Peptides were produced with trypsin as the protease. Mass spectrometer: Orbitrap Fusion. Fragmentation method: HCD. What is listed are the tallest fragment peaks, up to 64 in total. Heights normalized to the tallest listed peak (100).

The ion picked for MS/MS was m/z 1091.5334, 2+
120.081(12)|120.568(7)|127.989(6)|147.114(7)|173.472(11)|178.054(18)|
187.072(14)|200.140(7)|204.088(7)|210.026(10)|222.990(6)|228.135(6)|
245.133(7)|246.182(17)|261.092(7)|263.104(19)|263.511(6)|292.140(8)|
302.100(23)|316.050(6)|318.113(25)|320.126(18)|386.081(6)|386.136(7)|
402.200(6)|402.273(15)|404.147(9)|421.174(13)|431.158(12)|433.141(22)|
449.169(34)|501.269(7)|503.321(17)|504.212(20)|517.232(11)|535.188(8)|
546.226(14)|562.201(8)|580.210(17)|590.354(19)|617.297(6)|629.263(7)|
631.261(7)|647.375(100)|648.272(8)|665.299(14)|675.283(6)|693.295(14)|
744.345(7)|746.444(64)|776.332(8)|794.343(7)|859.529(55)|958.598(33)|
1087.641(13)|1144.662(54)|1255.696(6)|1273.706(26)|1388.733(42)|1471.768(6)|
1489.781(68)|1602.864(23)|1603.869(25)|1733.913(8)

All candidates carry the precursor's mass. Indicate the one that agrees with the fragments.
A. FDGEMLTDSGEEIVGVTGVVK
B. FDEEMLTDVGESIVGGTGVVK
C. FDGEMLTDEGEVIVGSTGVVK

Answer: C, FDGEMLTDEGEVIVGSTGVVK. Series b and y, matched ions: 15 for A, 5 for B and 22 for C.

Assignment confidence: confident
Explained peaks:
y1	147.114
y2	246.182
y4	402.273
y5	503.321
y6	590.354
y7	647.375
y8	746.444
y9	859.529
y10	958.598
y11	1087.641
y12	1144.662
y13	1273.706
y14	1388.733
y15	1489.781
y16	1602.864
y17	1733.913
b2	263.104
b3	320.126
b4	449.169
b5	580.210
b6	693.295
b7	794.343
y13-H2O	1255.696
y15-H2O	1471.768
b4-H2O	431.158
b5-H2O	562.201
b6-H2O	675.283
b7-H2O	776.332
a4	421.174
a6	665.299
int. GE	187.072
int. ML	245.133
int. EM	261.092
int. DGE	302.100
int. GEM	318.113
int. DGEM	433.141
immonium F	120.081
y16 iso1	1603.869